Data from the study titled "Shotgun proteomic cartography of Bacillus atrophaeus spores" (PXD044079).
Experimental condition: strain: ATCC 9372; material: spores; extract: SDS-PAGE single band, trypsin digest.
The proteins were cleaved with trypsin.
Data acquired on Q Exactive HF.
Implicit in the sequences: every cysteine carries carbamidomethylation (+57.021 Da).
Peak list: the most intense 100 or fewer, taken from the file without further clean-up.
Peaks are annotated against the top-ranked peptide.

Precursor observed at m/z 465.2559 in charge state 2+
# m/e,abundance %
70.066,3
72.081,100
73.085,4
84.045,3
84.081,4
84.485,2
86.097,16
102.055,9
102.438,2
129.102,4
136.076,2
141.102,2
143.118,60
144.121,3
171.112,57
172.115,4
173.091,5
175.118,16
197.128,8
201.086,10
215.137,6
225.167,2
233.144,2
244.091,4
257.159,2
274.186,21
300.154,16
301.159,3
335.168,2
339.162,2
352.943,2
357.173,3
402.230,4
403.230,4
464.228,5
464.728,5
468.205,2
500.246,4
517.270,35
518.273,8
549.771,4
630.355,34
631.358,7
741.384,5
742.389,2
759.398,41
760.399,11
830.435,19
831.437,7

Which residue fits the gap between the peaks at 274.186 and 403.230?
Spacing 129.044 -> glutamate (E), residue mass 129.043.

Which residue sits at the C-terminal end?
Arginine, R.

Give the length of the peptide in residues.
Its length is 8 residues.

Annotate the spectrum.
| m/z | ion |
|---|---|
| 175.118 | y1 +R |
| 274.186 | y2 +V |
| 403.230 | y3 +E |
| 517.270 | y4 +N |
| 630.355 | y5 +I |
| 759.398 | y6 +E |
| 830.435 | y7 +A |
| 171.112 | b2 +VA |
| 300.154 | b3 +E |
| 257.159 | y2-NH3 |
| 500.246 | y4-NH3 |
| 741.384 | y6-H2O |
| 143.118 | a2 |
| 173.091 | internal-AE-CO |
| 201.086 | internal-AE |
| 244.091 | internal-NE |
| 357.173 | internal-EIN |
| 72.081 | imm V |
| 84.045 | imm E-H2O |
| 86.097 | imm L/I |
| 102.055 | imm E |
| 73.085 | imm V+i |
| 144.121 | a2+i |
| 172.115 | b2+i |
| 301.159 | b3+i |
| 518.273 | y4+i |
| 631.358 | y5+i |
| 742.389 | y6-H2O+i |
| 760.399 | y6+i |
| 831.437 | y7+i |

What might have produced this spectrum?
VAEINEVR 99%

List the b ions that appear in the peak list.
b2 and b3.

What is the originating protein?
DNA-directed RNA polymerase subunit beta' (rpoC, A0ABM5M3F4), residues 978 to 985.

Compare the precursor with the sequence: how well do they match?
Expected m/z 465.2562; deviation -0.6 ppm.